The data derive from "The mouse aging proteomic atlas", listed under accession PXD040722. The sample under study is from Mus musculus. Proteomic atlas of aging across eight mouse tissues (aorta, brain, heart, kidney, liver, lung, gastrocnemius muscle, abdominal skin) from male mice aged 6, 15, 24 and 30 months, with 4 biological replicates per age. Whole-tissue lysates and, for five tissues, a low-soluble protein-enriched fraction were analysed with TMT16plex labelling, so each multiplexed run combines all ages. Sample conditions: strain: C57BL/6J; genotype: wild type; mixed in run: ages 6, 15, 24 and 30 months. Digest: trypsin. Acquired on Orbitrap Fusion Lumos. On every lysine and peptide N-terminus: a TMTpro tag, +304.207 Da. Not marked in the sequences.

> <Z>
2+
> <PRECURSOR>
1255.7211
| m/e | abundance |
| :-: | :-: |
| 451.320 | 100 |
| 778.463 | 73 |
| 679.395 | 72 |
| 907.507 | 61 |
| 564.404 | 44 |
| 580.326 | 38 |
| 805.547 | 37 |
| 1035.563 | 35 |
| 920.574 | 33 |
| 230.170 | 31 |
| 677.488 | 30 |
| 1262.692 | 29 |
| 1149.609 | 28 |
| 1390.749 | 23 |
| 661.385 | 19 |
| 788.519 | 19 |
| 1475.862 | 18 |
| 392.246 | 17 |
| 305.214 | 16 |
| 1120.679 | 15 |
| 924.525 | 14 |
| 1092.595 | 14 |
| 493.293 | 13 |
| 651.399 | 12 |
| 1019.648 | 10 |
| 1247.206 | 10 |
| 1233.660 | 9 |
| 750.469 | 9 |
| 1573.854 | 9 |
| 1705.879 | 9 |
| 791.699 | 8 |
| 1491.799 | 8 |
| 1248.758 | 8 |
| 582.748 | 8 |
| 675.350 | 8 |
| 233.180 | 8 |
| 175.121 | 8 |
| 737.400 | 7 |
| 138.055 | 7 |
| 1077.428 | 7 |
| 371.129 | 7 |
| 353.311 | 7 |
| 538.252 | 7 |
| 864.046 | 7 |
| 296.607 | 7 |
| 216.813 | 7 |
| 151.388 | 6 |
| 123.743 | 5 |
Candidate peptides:
1. STSVVEQGGIQTVDQLIK	0.99
PTMs: only the fixed ones
Precursor mass error: +1.1 ppm
Intensity explained: 82%
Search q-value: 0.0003
Protein match: Programmed cell death 6-interacting protein (Pdcd6ip, Q9WU78)
Position in protein: 421-438
Taxon: Mus musculus
Neutral mass: 2509.428 Da
Order not shown by the fragments: none
Annotation:
- y1, 451.320
- y2, 564.404
- y3, 677.488
- y4, 805.547
- y5, 920.574
- y6, 1019.648
- y7, 1120.679
- y8, 1248.758
- y11, 1475.862
- b1, 392.246
- b2, 493.293
- b3, 580.326
- b4, 679.395
- b5, 778.463
- b6, 907.507
- b7, 1035.563
- b8, 1092.595
- b9, 1149.609
- b10, 1262.692
- b11, 1390.749
- b12, 1491.799
- b14, 1705.879
- y4-NH3, 788.519
- b4-H2O, 661.385
- a4, 651.399
- a5, 750.469
- precursor-NH3++, 1247.206
- tag ion, 305.214